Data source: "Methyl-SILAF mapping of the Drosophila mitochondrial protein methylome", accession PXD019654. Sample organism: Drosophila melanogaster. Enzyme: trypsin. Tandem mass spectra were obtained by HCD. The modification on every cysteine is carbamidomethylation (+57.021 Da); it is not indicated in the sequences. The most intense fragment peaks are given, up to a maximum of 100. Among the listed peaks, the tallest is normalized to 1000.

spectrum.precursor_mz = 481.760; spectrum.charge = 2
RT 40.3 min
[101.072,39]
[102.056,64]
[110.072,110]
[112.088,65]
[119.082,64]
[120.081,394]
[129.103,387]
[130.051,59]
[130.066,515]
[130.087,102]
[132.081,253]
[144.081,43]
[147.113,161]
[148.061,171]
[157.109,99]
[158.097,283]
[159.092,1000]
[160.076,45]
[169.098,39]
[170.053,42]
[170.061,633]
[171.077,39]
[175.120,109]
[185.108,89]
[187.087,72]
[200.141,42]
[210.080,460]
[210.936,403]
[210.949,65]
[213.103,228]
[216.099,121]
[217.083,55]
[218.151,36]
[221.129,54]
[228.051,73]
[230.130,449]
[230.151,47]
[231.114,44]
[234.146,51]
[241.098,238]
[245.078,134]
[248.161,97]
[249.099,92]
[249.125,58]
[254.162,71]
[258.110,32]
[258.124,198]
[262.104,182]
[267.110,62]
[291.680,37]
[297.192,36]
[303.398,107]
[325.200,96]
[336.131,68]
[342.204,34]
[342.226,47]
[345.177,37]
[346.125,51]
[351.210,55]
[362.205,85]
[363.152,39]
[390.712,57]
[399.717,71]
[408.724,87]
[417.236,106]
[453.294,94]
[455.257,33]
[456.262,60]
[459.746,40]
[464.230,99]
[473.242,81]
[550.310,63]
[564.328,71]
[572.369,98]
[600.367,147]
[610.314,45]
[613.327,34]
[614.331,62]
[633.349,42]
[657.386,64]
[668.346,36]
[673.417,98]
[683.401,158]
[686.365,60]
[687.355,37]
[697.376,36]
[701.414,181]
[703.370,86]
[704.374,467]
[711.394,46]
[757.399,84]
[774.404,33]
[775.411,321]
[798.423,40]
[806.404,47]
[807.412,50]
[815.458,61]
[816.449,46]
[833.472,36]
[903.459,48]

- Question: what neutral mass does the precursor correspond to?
  961.505 Da, the result of (m/z minus 1.00728) times 2.

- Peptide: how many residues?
  8 residues.

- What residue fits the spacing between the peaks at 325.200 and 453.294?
  The interval measures 128.094 and matches lysine (K), residue mass 128.095.

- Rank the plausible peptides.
  1. RPAKFTNE - very strong

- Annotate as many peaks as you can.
  148.061 -> y1 | 262.104 -> y2 | 363.152 -> y3 | 806.404 -> y7 | 254.162 -> b2 | 325.200 -> b3 | 453.294 -> b4 | 600.367 -> b5 | 701.414 -> b6 | 351.210 -> b6^2 | 815.458 -> b7 | 130.051 -> y1-H2O | 245.078 -> y2-NH3 | 346.125 -> y3-NH3 | 291.680 -> b5-H2O^2 | 683.401 -> b6-H2O | 342.204 -> b6-H2O^2 | 798.423 -> b7-NH3 | 399.717 -> b7-NH3^2 | 572.369 -> a5 | 673.417 -> a6 | 473.242 -> precursor-NH3^2 | 102.056 -> Imm-E | 112.088 -> Imm-R-NH3 | 120.081 -> Imm-F